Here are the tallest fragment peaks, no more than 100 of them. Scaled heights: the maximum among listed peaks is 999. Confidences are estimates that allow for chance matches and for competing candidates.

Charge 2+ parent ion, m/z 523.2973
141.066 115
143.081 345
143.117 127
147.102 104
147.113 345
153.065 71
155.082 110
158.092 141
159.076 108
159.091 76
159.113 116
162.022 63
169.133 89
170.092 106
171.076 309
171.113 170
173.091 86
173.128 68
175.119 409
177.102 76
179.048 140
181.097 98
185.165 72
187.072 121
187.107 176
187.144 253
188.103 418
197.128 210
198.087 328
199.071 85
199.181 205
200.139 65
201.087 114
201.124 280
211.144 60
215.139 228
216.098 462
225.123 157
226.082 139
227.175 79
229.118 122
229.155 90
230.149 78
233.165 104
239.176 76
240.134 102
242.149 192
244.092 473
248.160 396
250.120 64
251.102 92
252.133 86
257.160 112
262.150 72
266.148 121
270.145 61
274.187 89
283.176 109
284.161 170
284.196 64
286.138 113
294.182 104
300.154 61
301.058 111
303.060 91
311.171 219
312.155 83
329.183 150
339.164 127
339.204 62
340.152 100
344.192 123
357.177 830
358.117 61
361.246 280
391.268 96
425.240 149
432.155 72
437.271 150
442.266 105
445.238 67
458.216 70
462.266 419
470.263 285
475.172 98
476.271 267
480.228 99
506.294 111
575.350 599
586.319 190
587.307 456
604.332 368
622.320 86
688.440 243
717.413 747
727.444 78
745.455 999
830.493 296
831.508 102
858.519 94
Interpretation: NTLIQDLTK
Conf.: 99%
Molecular formula: C45H80N12O16
Explained intensity: 36%
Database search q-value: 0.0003
From protein: Protein SEY1 (SEY1, A0A175WD05)
Location: 204-212
Taxon: Madurella mycetomatis
Measured neutral mass: 1044.580 Da
Residues the ladder does not order: N1-T2
Matched peaks: y1 147.113, y2 248.160, y3 361.246, y4 476.271, y5 604.332, y6 717.413, y7 830.493, b2 216.098, b3 329.183, b4 442.266, y2-18 230.149, y5-18 586.319, y5-17 587.307, b2-18 198.087, b2-17 199.071, b3-18 311.171, b3-17 312.155, b4-17 425.240, a2 188.103, int(IQD) 357.177, int(LIQD) 470.263

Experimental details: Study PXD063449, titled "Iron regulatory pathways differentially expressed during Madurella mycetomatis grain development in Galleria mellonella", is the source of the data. This one is from Madurella mycetomatis. Experimental condition: strain: MM55; material: mycelia; treatment: iron limitation; time: 7 days; medium: iron-deplete yeast nitrogen base with glucose and glutamine, pH 6.5; extract: SDS lysate, FASP tryptic digest. Protease for the digest: trypsin. Which instrument and fragmentation? Q Exactive and HCD.